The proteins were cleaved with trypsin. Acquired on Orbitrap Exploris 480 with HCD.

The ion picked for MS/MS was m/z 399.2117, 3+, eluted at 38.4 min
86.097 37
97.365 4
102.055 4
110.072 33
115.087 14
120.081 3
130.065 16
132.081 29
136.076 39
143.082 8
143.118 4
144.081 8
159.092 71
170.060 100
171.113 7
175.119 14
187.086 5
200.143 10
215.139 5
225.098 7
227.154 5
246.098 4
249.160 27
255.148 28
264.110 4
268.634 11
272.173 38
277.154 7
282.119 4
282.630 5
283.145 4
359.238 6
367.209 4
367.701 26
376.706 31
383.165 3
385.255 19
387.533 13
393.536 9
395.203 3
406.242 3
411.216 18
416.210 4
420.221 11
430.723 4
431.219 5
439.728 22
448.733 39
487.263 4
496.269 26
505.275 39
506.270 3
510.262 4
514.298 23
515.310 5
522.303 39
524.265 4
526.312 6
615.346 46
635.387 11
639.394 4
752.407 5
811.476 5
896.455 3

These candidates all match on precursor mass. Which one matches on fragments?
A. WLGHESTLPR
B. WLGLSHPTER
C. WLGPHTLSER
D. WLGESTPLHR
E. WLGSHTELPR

(E)

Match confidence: 0.99
Labelled peaks: 175.119 (y1) | 272.173 (y2) | 385.255 (y3) | 514.298 (y4) | 615.346 (y5) | 752.407 (y6) | 376.706 (y6²⁺) | 420.221 (y7²⁺) | 896.455 (y8) | 448.733 (y8²⁺) | 505.275 (y9²⁺) | 255.148 (y2-NH3) | 367.701 (y6-H2O²⁺) | 411.216 (y7-H2O²⁺) | 439.728 (y8-H2O²⁺) | 496.269 (y9-H2O²⁺) | 393.536 (p-NH3³⁺) | 143.118 (LG-CO internal) | 171.113 (LG internal) | 225.098 (SH internal) | 264.110 (GSH-H2O internal) | 282.119 (GSH internal) | 383.165 (GSHT internal) | 395.203 (LGSH internal) | 86.097 (imm. L/I) | 102.055 (imm. E) | 110.072 (imm. H) | 159.092 (imm. W)